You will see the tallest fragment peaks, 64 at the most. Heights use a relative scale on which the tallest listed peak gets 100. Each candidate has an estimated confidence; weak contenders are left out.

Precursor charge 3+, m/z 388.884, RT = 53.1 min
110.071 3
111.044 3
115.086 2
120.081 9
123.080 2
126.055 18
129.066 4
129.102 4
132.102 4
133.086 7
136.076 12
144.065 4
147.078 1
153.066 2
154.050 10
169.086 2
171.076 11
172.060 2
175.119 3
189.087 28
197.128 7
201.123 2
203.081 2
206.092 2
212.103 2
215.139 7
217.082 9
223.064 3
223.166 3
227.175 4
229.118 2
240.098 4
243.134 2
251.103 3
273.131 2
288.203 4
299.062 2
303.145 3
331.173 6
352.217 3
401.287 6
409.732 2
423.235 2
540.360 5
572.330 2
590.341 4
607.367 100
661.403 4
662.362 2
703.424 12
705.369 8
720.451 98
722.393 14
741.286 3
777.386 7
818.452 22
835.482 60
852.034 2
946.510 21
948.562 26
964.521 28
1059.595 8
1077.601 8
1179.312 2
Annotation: 132.102 -> y1 +L, 288.203 -> y2 +R, 401.287 -> y3 +L, 720.451 -> y5 +YR, 835.482 -> y6 +D, 948.562 -> y7 +I, 1077.601 -> y8 +E, 217.082 -> b2 +SE, 540.360 -> y4-17, 703.424 -> y5-17, 352.217 -> y5-17^2, 818.452 -> y6-17, 409.732 -> y6-17^2, 1059.595 -> y8-18, 189.087 -> a2, 201.123 -> ID-28 internal, 215.139 -> EI-28 internal, 229.118 -> ID internal, 243.134 -> EI internal, 136.076 -> Y immonium
Candidate peptides:
  SEIDYRLRL (prob. 99%)
Explained intensity: 49% | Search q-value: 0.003 | From protein: Nebulin (NEB, P20929) | Position in protein: 6510-6518 | Organism: Homo sapiens | Observed mass: 1163.630 Da | Residues the ladder does not order: Y5-R6

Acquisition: This sample is of Homo sapiens origin. Recorded for this sample: material: lung tumor tissue; clinical group: non-small cell lung carcinoma; extract: MHC class I immunoprecipitation (W6/32), eluted peptides. Keep in mind that nobody digested this sample with a protease before measuring it. The peptides were measured on orbitrap.